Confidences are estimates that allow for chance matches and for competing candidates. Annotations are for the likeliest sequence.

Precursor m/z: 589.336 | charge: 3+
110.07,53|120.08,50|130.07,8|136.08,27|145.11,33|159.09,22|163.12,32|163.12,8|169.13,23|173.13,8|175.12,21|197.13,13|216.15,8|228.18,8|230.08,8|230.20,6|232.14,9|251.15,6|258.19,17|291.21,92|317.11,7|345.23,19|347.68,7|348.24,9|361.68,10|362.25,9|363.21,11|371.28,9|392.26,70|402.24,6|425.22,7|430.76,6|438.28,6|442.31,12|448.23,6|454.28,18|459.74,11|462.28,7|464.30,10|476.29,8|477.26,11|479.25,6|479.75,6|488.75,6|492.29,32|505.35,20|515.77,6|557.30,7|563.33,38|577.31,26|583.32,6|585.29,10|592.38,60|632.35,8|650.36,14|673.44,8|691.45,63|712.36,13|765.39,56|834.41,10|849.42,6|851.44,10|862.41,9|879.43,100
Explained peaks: 120.08 [imm(F)], 145.11 [intact tag], 169.13 [internal-PV-28], 197.13 [internal-PV], 230.08 [internal-DN], 232.14 [b1], 291.21 [y1], 317.11 [internal-SDN], 345.23 [b2], 392.26 [y2], 464.30 [a3], 492.29 [b3], 505.35 [y3], 563.33 [b4], 592.38 [y4], 632.35 [b5-18], 650.36 [b5], 673.44 [y5-18], 691.45 [y5], 765.39 [b6], 851.44 [a7], 862.41 [b7-17], 879.43 [b7]
Peptide candidates:
1. [iTRAQ4plex]-SIFASDNPVVSLTK[iTRAQ4plex] (prob. 99%)
Modifications: an iTRAQ 4-plex tag on the N-terminus and an iTRAQ 4-plex tag on K14 | Monoisotopic mass: 1764.9865 Da | Bond coverage: 12 of 13 | Protein: Cation channel sperm-associated targeting subunit tau (C2cd6, A0A5F8MPU3) | Species: Mus musculus

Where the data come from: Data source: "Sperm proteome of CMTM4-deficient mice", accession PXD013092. Organism(s): Mus musculus. The sample: material: sperm; itraq mix: Cmtm4 knockout and wild type. Digestion protease: trypsin. The spectra were recorded on Q Exactive.